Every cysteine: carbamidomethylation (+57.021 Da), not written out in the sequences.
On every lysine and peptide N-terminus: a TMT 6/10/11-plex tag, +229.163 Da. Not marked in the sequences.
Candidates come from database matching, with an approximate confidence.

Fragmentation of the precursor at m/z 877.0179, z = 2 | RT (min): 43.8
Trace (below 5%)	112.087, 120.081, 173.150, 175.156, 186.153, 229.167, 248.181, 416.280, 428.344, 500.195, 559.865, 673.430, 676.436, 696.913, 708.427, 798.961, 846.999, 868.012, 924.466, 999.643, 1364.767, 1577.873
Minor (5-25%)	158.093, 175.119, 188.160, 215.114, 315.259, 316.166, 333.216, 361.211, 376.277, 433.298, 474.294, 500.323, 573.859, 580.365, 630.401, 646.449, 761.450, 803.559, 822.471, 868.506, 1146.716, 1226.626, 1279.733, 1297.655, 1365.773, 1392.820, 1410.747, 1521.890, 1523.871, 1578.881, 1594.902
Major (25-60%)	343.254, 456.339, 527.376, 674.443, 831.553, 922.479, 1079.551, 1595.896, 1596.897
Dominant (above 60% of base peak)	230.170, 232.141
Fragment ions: 175.119 is y1; 232.141 is y2; 922.479 is y8; 1279.733 is y9; 1392.820 is y10; 696.913 is y10(2+); 361.211 is b1; 474.294 is b2; 831.553 is b3; 999.643 is b5; 500.323 is b5(2+); 1146.716 is b6; 573.859 is b6(2+); 630.401 is b7(2+); 1521.890 is b9; 761.450 is b9(2+); 158.093 is y1-NH3; 215.114 is y2-NH3; 333.216 is a1; 803.559 is a3; 868.012 is precursor-H2O(2+); 868.506 is precursor-NH3(2+); 316.166 is int(PAF); 112.087 is Imm-R-NH3; 120.081 is Imm-F; 230.170 is intact tag
Top hit: MLKPAFIFDGR, 99%
Mods: only the fixed ones
Elemental formula: C77[13C]8H135N17[15N]2O18S
Theoretical neutral mass: 1752.0162 Da
Bonds covered: 8 of 10
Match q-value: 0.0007
Source protein: UDP-glucose 6-dehydrogenase (UGDH, O60701)
Protein positions: 432-442
Species: Homo sapiens
Order taken from the database: P4-A5, F8-D9

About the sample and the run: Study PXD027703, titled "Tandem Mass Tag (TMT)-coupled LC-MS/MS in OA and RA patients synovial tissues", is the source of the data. Material from Homo sapiens was analysed. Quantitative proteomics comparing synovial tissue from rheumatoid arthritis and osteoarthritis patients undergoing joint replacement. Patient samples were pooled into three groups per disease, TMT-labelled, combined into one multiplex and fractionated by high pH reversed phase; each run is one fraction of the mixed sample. Sample conditions: run type: fraction series; material: synovial tissue; mixed groups: rheumatoid arthritis pools and osteoarthritis pools; extract: high pH reversed-phase peptide fraction. The digesting enzyme was trypsin. Acquisition: HCD on Q Exactive.